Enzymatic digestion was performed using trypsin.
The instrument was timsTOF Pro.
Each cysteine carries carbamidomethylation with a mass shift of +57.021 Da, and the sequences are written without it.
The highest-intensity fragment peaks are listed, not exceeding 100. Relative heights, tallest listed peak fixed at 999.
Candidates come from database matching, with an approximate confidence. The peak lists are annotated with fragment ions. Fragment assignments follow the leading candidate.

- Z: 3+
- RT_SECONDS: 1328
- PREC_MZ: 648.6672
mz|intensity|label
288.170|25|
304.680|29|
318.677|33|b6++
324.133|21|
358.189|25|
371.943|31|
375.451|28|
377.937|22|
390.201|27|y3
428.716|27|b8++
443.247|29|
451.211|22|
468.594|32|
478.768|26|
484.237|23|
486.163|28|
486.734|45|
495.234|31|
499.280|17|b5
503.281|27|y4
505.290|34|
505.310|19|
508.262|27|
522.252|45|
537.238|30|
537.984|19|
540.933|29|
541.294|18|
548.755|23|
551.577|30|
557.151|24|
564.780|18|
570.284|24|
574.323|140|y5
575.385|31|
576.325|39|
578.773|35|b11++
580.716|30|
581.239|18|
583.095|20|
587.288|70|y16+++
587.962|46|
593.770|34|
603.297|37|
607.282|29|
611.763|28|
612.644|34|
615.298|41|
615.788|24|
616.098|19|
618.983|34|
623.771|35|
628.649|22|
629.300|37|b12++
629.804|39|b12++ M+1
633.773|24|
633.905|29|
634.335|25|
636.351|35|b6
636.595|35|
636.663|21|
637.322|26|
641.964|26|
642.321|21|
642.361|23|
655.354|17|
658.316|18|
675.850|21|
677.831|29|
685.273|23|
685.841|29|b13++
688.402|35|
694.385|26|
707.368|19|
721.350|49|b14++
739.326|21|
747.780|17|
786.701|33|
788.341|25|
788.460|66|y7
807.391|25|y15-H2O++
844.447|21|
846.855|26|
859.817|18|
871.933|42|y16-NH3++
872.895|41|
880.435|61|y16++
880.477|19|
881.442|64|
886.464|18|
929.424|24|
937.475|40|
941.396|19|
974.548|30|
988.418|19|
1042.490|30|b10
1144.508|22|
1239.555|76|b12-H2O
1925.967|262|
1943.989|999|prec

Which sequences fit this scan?
1) ALKDAHGYDANTIALNEK, very strong